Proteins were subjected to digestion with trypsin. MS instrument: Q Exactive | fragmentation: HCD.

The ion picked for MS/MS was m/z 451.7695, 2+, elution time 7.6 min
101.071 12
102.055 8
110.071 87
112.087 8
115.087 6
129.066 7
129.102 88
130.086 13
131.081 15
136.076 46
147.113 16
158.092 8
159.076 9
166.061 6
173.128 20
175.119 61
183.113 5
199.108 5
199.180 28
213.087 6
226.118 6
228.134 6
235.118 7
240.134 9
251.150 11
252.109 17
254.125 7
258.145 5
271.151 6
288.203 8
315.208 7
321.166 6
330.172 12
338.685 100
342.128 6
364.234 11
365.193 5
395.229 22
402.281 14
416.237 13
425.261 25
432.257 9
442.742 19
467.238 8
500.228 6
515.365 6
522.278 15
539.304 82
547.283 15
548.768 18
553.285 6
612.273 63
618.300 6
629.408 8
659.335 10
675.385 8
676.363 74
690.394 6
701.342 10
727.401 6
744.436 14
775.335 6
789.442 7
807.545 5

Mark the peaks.
338.685: y5²⁺
110.071: imm(H)
539.304: y4
676.363: y5
175.119: y1
199.180: a2
425.261: y3
395.229: y6²⁺
252.109: internal-HN
522.278: y4-NH3
330.172: y5-NH3²⁺
251.150: internal-LH
364.234: b3
659.335: y5-NH3
288.203: y2
112.087: imm(R-NH3)
158.092: y1-NH3
789.442: y6
365.193: internal-LHN

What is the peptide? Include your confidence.
LLHNHLR (confidence 0.99)

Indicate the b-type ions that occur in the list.
b3.

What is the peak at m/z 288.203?
The ion at m/z 288.203 is y2, corresponding to the last 2 residues (LR), charge 1+.

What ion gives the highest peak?
The m/z 338.685 peak is y5²⁺, meaning the last 5 residues (HNHLR), charge 2+.